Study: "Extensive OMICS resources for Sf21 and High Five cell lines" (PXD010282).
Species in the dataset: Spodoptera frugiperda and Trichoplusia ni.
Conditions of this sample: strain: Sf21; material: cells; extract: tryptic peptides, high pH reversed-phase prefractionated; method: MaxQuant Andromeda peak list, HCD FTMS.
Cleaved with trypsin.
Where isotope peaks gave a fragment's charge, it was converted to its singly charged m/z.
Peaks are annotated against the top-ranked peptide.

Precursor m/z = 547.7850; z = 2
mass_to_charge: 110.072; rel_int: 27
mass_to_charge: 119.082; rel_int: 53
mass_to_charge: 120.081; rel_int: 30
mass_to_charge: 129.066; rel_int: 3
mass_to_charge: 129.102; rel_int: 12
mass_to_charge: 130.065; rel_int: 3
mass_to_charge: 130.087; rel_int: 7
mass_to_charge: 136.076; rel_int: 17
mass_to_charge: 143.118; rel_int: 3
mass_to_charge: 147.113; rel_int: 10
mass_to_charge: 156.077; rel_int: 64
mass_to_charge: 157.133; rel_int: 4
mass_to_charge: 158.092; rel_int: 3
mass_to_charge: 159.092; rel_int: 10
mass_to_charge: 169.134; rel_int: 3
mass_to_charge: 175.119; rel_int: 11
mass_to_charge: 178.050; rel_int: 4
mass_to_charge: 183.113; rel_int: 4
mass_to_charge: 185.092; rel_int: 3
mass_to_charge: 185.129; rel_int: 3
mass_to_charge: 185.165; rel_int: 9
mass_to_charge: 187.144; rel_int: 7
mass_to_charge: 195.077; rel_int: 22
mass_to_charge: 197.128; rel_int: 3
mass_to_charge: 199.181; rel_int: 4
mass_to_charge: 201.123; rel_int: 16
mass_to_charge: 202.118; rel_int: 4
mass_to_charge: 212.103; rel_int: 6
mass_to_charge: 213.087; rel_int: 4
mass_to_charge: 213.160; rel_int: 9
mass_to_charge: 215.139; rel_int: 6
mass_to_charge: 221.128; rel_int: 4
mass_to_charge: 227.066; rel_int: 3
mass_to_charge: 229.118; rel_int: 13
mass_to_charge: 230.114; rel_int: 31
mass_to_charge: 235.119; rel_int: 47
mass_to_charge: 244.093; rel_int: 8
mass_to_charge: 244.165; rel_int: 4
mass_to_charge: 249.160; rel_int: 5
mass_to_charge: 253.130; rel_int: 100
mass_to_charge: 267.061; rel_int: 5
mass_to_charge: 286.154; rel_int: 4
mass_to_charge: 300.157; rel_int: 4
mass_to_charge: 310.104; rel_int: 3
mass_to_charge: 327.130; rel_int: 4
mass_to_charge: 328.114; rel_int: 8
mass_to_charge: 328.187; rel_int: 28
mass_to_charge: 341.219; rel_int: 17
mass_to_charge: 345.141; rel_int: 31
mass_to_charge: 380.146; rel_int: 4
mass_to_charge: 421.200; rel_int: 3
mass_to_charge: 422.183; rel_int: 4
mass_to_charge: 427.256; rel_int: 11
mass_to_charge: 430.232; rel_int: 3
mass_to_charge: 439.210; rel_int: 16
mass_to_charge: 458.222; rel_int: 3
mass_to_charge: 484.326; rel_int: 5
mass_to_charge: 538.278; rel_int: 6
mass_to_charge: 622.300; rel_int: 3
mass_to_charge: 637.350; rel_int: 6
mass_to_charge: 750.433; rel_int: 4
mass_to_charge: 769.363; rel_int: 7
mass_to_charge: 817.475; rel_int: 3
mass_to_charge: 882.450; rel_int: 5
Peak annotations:
- y1 +H, 156.077
- y2 +P, 253.130
- y3 +W, 439.210
- y4 +V, 538.278
- y5 +V, 637.350
- y6 +I, 750.433
- b2 +TQ, 230.114
- b3 +D, 345.141
- b4 +I, 458.222
- y2-H2O, 235.119
- y3-H2O, 421.200
- b2-H2O, 212.103
- b2-NH3, 213.087
- b3-H2O, 327.130
- b3-NH3, 328.114
- a2, 202.118
- a4, 430.232
- int. IV-CO, 185.165
- int. DI-CO, 201.123
- int. IV, 213.160
- int. DI, 229.118
- int. QD, 244.093
- int. VW, 286.154
- int. DIV, 328.187
- int. DIVV, 427.256
- H immonium, 110.072
- W immonium, 159.092
Proposed peptides:
1. TQDIVVWPH (prob. 0.99)
Mods: none
Theoretical neutral mass: 1093.5556 Da
Share of listed intensity explained: 62%
Backbone bonds with an ion: 7 of 8
Observed mass: 1093.555 Da